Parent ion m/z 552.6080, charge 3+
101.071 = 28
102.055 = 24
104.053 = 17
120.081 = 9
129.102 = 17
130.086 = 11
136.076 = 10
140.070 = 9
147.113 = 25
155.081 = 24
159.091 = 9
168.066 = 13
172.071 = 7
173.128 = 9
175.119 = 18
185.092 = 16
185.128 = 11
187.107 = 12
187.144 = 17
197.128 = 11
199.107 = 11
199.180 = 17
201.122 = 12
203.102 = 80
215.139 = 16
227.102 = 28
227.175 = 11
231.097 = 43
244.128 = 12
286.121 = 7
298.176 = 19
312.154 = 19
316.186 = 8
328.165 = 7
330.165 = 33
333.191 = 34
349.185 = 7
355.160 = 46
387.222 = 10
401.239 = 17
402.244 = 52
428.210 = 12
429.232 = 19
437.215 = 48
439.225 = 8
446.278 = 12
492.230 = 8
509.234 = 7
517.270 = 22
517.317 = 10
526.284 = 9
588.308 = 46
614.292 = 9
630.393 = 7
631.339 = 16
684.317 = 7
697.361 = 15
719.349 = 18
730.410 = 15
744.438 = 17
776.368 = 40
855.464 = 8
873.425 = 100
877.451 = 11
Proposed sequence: LTDVPEQPGMADGGLR (confidence 0.99)
Calculated monoisotopic mass: 1654.7985 Da
Mass error: +2.2 ppm
Bond coverage: 11 of 15
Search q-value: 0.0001
Organism: Marchantia polymorpha
Residues the ladder does not order: L1-T2, E6-Q7, G13-L15
Matched peaks: 175.119: y1 | 402.244: y4 | 517.270: y5 | 588.308: y6 | 719.349: y7 | 776.368: y8 | 873.425: y9 | 437.215: y9^2 | 614.292: y12^2 | 215.139: b2 | 330.165: b3 | 429.232: b4 | 526.284: b5 | 428.210: y9-18^2 | 197.128: b2-18 | 312.154: b3-18 | 187.144: a2 | 401.239: a4 | 155.081: int(PG) | 199.107: int(PE-28) | 227.102: int(PE) | 286.121: int(PGM) | 355.160: int(PEQ) | 509.234: int(PEQPG) | 101.071: imm Q | 102.055: imm E | 104.053: imm M

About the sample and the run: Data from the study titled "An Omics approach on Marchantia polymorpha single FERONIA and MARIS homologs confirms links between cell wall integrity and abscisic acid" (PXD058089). This one is from Marchantia polymorpha. Conditions of this sample: run type: fraction series; material: thallus with rhizoids; pooled conditions: Tak-1, Tak-2, Mpfer-1, Mpmri-1; extract: strong cation exchange fractionation; fraction: SCX fraction 5. Protease: trypsin. Fragmentation was carried out by HCD, with Q Exactive Plus as the instrument.